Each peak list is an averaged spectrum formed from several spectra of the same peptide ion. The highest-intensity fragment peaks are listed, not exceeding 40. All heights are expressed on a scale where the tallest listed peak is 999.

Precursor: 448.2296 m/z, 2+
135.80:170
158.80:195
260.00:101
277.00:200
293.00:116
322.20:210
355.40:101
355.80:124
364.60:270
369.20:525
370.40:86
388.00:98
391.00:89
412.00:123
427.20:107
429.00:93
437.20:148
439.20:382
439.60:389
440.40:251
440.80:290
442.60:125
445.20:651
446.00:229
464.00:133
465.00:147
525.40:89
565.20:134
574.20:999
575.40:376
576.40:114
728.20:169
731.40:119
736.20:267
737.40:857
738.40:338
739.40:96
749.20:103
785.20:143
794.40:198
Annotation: y2 +LK 260.00; y3 +Q 388.00; y4 +G 445.20; y5 +E 574.20; y6 +Y 737.40; y6++ 369.20; y7 +G 794.40; b2 +TG 158.80; b3 +Y 322.20; b7 749.20; b7-H2O 731.40; parent-H2O++ 439.60; imm(Y) 135.80; y6 iso1 738.40
Interpretation: TGYEGQLK
Assignment confidence: 0.99
Molecular formula: C39H62N10O14; Theoretical neutral mass: 894.4447 Da; Residues whose order the peaks leave open: none

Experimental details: The origin of the sample is Danio rerio. The peptide ions were fragmented by CID. The fragment scans are low resolution (about ±0.5 m/z).